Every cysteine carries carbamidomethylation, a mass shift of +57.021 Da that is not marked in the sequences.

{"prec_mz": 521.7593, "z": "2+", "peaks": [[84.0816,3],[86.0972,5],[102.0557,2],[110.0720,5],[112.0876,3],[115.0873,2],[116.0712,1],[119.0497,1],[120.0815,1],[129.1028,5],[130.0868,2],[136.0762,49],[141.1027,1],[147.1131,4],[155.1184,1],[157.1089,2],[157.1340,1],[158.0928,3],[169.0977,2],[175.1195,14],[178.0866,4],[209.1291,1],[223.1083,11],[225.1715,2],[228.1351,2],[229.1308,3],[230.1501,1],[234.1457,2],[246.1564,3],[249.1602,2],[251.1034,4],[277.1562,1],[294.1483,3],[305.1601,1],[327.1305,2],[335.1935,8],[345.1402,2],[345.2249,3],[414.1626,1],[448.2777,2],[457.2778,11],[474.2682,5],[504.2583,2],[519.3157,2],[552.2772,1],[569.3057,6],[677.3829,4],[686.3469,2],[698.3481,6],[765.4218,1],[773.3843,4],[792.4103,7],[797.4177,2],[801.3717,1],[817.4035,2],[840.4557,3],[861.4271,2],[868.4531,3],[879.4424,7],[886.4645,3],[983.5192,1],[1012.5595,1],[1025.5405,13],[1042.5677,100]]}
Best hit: YSDGTAITSK (0.90)
Modified residues: none
Calculated mass: 1041.4979 Da
Mass error: +5.9 ppm
Intensity explained: 33%
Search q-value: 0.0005
Protein's organism: Streptomyces rimosus
Order not fixed by the main ion series: G4-T5
Fragment ions: 147.1131 y1 | 234.1457 y2 | 335.1935 y3 | 448.2777 y4 | 519.3157 y5 | 677.3829 y7 | 792.4103 y8 | 879.4424 y9 | 251.1034 b2 | 129.1028 y1-H2O | 130.0868 y1-NH3 | 861.4271 y9-H2O | 223.1083 a2 | 345.1402 DGTA internal | 84.0816 imm(K-NH3) | 86.0972 imm(L/I) | 136.0762 imm(Y)

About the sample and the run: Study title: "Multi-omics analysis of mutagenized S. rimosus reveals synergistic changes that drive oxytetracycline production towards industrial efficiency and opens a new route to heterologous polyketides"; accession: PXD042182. The sample under study is from Streptomyces rimosus subsp. rimosus. Sample conditions: material: cells. Digestion was done with trypsin. The spectra were recorded on Q Exactive HF. Fragment m/z values are singly charged equivalents where a charge could be assigned, and as recorded otherwise.